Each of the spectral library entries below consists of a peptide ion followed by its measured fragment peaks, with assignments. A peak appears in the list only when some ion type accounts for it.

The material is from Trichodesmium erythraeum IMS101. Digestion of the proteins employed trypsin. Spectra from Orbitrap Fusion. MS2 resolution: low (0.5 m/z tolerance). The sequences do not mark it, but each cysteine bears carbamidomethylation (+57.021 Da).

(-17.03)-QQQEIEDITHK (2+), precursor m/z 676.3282
129.10 394 y1-H2O
147.11 359 y1
212.07 296 a2
240.08 999 b2
266.15 359 y2-H2O
284.11 776 y2
351.15 306 b3-NH3
368.10 599 b3
385.22 320 y3
480.18 327 b4-NH3
497.23 607 b4
595.28 265 y5-H2O
613.29 568 y5
724.34 344 y6-H2O
742.36 969 y6
743.31 602 y6 iso1
855.42 731 y7
967.43 253 b8
984.45 266 y8
1040.49 264 a9
Reliability: firm, 99%